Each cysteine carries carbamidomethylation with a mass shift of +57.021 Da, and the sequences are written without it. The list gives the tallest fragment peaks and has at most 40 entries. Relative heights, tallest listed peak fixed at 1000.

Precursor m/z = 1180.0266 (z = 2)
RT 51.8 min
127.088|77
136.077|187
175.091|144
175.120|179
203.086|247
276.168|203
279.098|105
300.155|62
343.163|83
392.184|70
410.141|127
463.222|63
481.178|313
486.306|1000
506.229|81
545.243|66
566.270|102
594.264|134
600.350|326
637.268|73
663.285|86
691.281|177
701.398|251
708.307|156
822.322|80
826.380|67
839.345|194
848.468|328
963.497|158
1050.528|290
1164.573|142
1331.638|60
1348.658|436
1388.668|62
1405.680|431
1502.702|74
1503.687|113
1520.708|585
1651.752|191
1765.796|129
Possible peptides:
* AMYDLNMN[+0.9840]GPSNSDFTNPLTR, 99%
PTMs: deamidation on N8
Molecular formula: C99H151N27O36S2
Explained intensity: 94%
Species: Homo sapiens
Fragment matches: imm. Y at 136.077; a2 at 175.091; y1 at 175.120; b2 at 203.086; y2 at 276.168; YD internal at 279.098; DLN internal at 343.163; YDL internal at 392.184; MYD internal at 410.141; b4 at 481.178; y4 at 486.306; YDLN internal at 506.229; a5 at 566.270; b5 at 594.264; y5 at 600.350; b6-NH3 at 691.281; y6 at 701.398; b6 at 708.307; b7-NH3 at 822.322; y15^2 at 826.380; b7 at 839.345; y7 at 848.468; y8 at 963.497; y9 at 1050.528; y10 at 1164.573; y12-NH3 at 1331.638; y12 at 1348.658; y13 at 1405.680; y14-H2O at 1502.702; y14-NH3 at 1503.687; y14 at 1520.708; y15 at 1651.752; y16 at 1765.796

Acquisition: Sample source (organism): Homo sapiens. The enzyme used for digestion was trypsin. These are HCD spectra.